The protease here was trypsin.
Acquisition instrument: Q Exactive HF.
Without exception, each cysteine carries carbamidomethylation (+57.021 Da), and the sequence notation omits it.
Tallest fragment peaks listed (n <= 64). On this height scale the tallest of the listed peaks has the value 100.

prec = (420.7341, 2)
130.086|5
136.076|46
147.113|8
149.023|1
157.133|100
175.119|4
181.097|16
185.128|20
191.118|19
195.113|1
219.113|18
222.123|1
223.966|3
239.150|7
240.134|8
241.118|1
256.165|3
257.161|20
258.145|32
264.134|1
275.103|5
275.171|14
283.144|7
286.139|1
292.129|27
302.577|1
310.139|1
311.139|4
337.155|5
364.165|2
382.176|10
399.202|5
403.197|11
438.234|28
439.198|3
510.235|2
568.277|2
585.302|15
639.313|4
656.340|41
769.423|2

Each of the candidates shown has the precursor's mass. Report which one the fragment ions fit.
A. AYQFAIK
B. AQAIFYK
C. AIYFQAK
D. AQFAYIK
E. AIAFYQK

E fits best. Matching b and y ions: 3 for A, 2 for B, 4 for C, 2 for D and 8 for E.

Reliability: 99%
Peak assignments: 130.09 = y1-NH3 | 136.08 = immonium Y | 147.11 = y1 | 157.13 = a2 | 185.13 = b2 | 191.12 = int(AF-CO) | 219.11 = int(AF) | 256.17 = b3 | 257.16 = y2-H2O | 258.15 = y2-NH3 | 264.13 = int(YQ-CO) | 275.17 = y2 | 283.14 = int(FY-CO) | 292.13 = int(YQ) | 311.14 = int(FY) | 382.18 = int(AFY) | 438.23 = y3 | 439.20 = int(FYQ) | 510.24 = int(AFYQ) | 568.28 = y4-NH3 | 585.30 = y4 | 639.31 = y5-NH3 | 656.34 = y5 | 769.42 = y6